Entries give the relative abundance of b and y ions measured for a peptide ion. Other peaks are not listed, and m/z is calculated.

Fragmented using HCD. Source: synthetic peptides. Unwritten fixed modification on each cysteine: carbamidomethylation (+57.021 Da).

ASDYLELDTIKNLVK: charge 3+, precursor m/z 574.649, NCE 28
1. 147.11: 11% <y1>
2. 159.08: 32% <b2>
3. 246.18: 5% <y2>
4. 274.10: 19% <b3>
5. 301.21: 1% <y5++>
6. 359.27: 1% <y3>
7. 408.27: 4% <y7++>
8. 437.17: 4% <b4>
9. 465.78: 4% <y8++>
10. 473.31: 5% <y4>
11. 522.33: 15% <y9++>
12. 550.25: 2% <b5>
13. 586.85: 46% <y10++>
14. 601.40: 6% <y5>
15. 643.39: 75% <y11++>
16. 714.49: 3% <y6>
17. 724.92: 56% <y12++>
18. 782.44: 100% <y13++>
19. 815.53: 6% <y7>
20. 825.95: 50% <y14++>
21. 930.56: 10% <y8>
22. 1043.65: 9% <y9>
23. 1172.69: 7% <y10>
24. 1285.77: 1% <y11>

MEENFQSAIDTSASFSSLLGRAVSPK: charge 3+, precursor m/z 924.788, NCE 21
1. 244.17: 6% <y2>
2. 261.09: 26% <b2>
3. 331.20: 5% <y3>
4. 390.13: 18% <b3>
5. 504.18: 11% <b4>
6. 651.24: 25% <b5>
7. 710.40: 4% <y14++>
8. 753.92: 5% <y15++>
9. 779.30: 15% <b6>
10. 804.44: 5% <y16++>
11. 861.95: 28% <y17++>
12. 866.33: 6% <b7>
13. 918.50: 56% <y18++>
14. 954.02: 43% <y19++>
15. 997.53: 100% <y20++>
16. 1061.56: 73% <y21++>
17. 1135.09: 23% <y22++>
18. 1192.12: 24% <y23++>
19. 1256.64: 25% <y24++>

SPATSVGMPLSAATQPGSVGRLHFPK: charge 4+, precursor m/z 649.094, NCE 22
1. 147.11: 5% <y1>
2. 185.09: 4% <b2>
3. 244.17: 8% <y2>
4. 256.13: 4% <b3>
5. 357.18: 6% <b4>
6. 398.90: 3% <y11+++>
7. 475.27: 7% <y13+++>
8. 498.94: 6% <y14+++>
9. 522.62: 4% <y15+++>
10. 543.28: 8% <b6>
11. 551.63: 19% <y16+++>
12. 597.84: 81% <y11++>
13. 600.30: 28% <b7>
14. 621.68: 100% <y18+++>
15. 661.87: 23% <y12++>
16. 665.36: 3% <y19+++>
17. 684.37: 3% <y20+++>
18. 712.39: 67% <y13++>
19. 717.39: 4% <y21+++>
20. 731.34: 79% <b8>
21. 747.91: 67% <y14++>
22. 783.43: 46% <y15++>
23. 784.07: 3% <b24+++>
24. 803.76: 3% <y24+++>
25. 826.95: 98% <y16++>
26. 883.49: 10% <y17++>
27. 932.02: 16% <y18++>
28. 941.48: 12% <b10>
29. 1028.51: 4% <b11>
30. 1099.55: 3% <b12>
31. 1170.58: 2% <b13>

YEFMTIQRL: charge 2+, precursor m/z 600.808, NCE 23
1. 288.20: 8% <y2>
2. 293.11: 70% <b2>
3. 381.22: 1% <y6++>
4. 416.26: 14% <y3>
5. 440.18: 29% <b3>
6. 454.75: 13% <y7++>
7. 519.28: 2% <y8++>
8. 529.35: 14% <y4>
9. 535.26: 6% <b8++>
10. 571.22: 4% <b4>
11. 630.39: 49% <y5>
12. 672.27: 4% <b5>
13. 761.43: 38% <y6>
14. 785.35: 2% <b6>
15. 908.50: 100% <y7>
16. 913.41: 2% <b7>
17. 1037.54: 10% <y8>
18. 1069.51: 1% <b8>

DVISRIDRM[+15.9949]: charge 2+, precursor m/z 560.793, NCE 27
1. 166.05: 14% <y1>
2. 215.10: 21% <b2>
3. 322.15: 39% <y2>
4. 328.19: 5% <b3>
5. 397.20: 4% <y6++>
6. 415.22: 2% <b4>
7. 437.18: 4% <y3>
8. 453.74: 5% <y7++>
9. 478.27: 33% <b8++>
10. 503.28: 100% <y8++>
11. 550.27: 7% <y4>
12. 571.32: 6% <b5>
13. 684.40: 5% <b6>
14. 799.43: 50% <b7>
15. 955.53: 2% <b8>

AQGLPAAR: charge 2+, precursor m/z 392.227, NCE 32
1. 175.12: 20% <y1>
2. 200.10: 27% <b2>
3. 207.63: 11% <y4++>
4. 246.16: 2% <y2>
5. 257.12: 32% <b3>
6. 317.19: 4% <y3>
7. 414.25: 84% <y4>
8. 527.33: 7% <y5>
9. 584.35: 100% <y6>
10. 712.41: 1% <y7>

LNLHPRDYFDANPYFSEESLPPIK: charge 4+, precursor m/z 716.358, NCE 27
1. 147.11: 9% <y1>
2. 227.65: 1% <y4++>
3. 228.13: 3% <b2>
4. 260.20: 2% <y2>
5. 341.22: 2% <b3>
6. 357.25: 4% <y3>
7. 448.22: 1% <b11+++>
8. 454.30: 52% <y4>
9. 478.28: 4% <b4>
10. 486.24: 5% <b12+++>
11. 500.27: 1% <y9++>
12. 518.59: 2% <b13+++>
13. 567.39: 3% <y5>
14. 573.81: 1% <y10++>
15. 578.80: 1% <b9++>
16. 621.97: 2% <b15+++>
17. 636.31: 5% <b10++>
18. 654.42: 11% <y6>
19. 655.34: 1% <y11++>
20. 671.83: 12% <b11++>
21. 703.86: 1% <y12++>
22. 728.85: 100% <b12++>
23. 777.38: 13% <b13++>
24. 783.46: 12% <y7>
25. 858.91: 20% <b14++>
26. 912.50: 8% <y8>
27. 932.44: 8% <b15++>
28. 975.96: 2% <b16++>
29. 999.54: 15% <y9>
30. 1040.48: 3% <b17++>
31. 1105.00: 2% <b18++>
32. 1146.60: 13% <y10>
33. 1148.52: 2% <b19++>
34. 1456.70: 3% <b12>

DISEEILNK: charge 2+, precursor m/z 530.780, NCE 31
1. 147.11: 4% <y1>
2. 229.12: 23% <b2>
3. 261.16: 22% <y2>
4. 316.15: 3% <b3>
5. 374.24: 20% <y3>
6. 416.72: 1% <y7++>
7. 487.32: 11% <y4>
8. 574.24: 3% <b5>
9. 616.37: 17% <y5>
10. 687.32: 2% <b6>
11. 745.41: 13% <y6>
12. 832.44: 100% <y7>

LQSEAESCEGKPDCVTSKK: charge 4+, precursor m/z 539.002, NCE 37
1. 147.11: 24% <y1>
2. 232.15: 2% <y4++>
3. 242.15: 56% <b2>
4. 275.21: 18% <y2>
5. 312.16: 4% <y8+++>
6. 329.18: 10% <b3>
7. 361.70: 3% <y6++>
8. 362.24: 22% <y3>
9. 458.22: 8% <b4>
10. 463.29: 45% <y4>
11. 467.74: 29% <y8++>
12. 470.22: 5% <y12+++>
13. 499.23: 5% <y13+++>
14. 529.26: 12% <b5>
15. 531.78: 7% <y9++>
16. 560.29: 26% <y10++>
17. 562.36: 9% <y5>
18. 624.82: 24% <y11++>
19. 658.30: 6% <b6>
20. 704.83: 20% <y12++>
21. 722.39: 22% <y6>
22. 748.35: 44% <y13++>
23. 812.87: 10% <y14++>
24. 837.41: 8% <y7>
25. 848.39: 29% <y15++>
26. 934.47: 100% <y8>
27. 1062.56: 3% <y9>
28. 1119.58: 11% <y10>
29. 1248.63: 3% <y11>

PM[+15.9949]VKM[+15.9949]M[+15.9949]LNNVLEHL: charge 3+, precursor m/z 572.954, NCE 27
1. 132.10: 26% <y1>
2. 245.10: 45% <b2>
3. 269.16: 97% <y2>
4. 344.16: 16% <b3>
5. 383.67: 14% <b6++>
6. 398.20: 33% <y3>
7. 419.72: 3% <y7++>
8. 440.21: 46% <b7++>
9. 472.26: 13% <b4>
10. 476.27: 4% <y8++>
11. 497.23: 28% <b8++>
12. 511.29: 100% <y4>
13. 549.78: 6% <y9++>
14. 554.25: 43% <b9++>
15. 603.79: 43% <b10++>
16. 610.36: 46% <y5>
17. 619.29: 4% <b5>
18. 623.30: 4% <y10++>
19. 660.33: 16% <b11++>
20. 687.35: 14% <y11++>
21. 724.40: 63% <y6>
22. 724.85: 43% <b12++>
23. 736.88: 45% <y12++>
24. 793.38: 9% <b13++>
25. 810.40: 32% <y13++>
26. 838.44: 61% <y7>
27. 879.41: 5% <b7>
28. 951.53: 9% <y8>

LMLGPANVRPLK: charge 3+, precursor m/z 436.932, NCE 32
1. 147.11: 18% <y1>
2. 245.13: 33% <b2>
3. 260.20: 3% <y2>
4. 357.25: 15% <y3>
5. 363.73: 2% <y6++>
6. 399.25: 5% <y7++>
7. 447.78: 100% <y8++>
8. 476.29: 97% <y9++>
9. 513.35: 21% <y4>
10. 532.83: 27% <y10++>
11. 598.35: 8% <y11++>
12. 612.42: 20% <y5>
13. 726.46: 53% <y6>
14. 797.50: 56% <y7>
15. 894.55: 18% <y8>
16. 951.57: 36% <y9>
17. 1064.66: 2% <y10>

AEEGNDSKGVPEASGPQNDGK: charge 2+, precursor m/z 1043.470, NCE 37
1. 201.09: 32% <b2>
2. 204.13: 45% <y2>
3. 319.16: 20% <y3>
4. 433.20: 33% <y4>
5. 658.32: 50% <y6>
6. 715.34: 51% <y7>
7. 802.37: 23% <y8>
8. 873.41: 33% <y9>
9. 888.37: 40% <b9>
10. 987.44: 33% <b10>
11. 1099.50: 100% <y11>

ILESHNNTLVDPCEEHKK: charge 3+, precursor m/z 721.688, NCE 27
1. 147.11: 8% <y1>
2. 227.18: 16% <b2>
3. 275.21: 2% <y2>
4. 356.22: 2% <b3>
5. 412.27: 5% <y3>
6. 455.22: 25% <b8++>
7. 464.22: 100% <y7++>
8. 511.77: 7% <b9++>
9. 521.73: 11% <y8++>
10. 561.30: 2% <b10++>
11. 571.27: 6% <y9++>
12. 618.81: 3% <b11++>
13. 678.33: 2% <y11++>
14. 792.38: 2% <y13++>
15. 830.38: 3% <y6>
16. 860.91: 2% <y14++>
17. 904.42: 6% <y15++>
18. 909.44: 24% <b8>
19. 927.44: 42% <y7>
20. 968.94: 15% <y16++>
21. 1022.53: 14% <b9>
22. 1042.46: 26% <y8>
23. 1121.59: 8% <b10>
24. 1141.53: 11% <y9>
25. 1236.62: 24% <b11>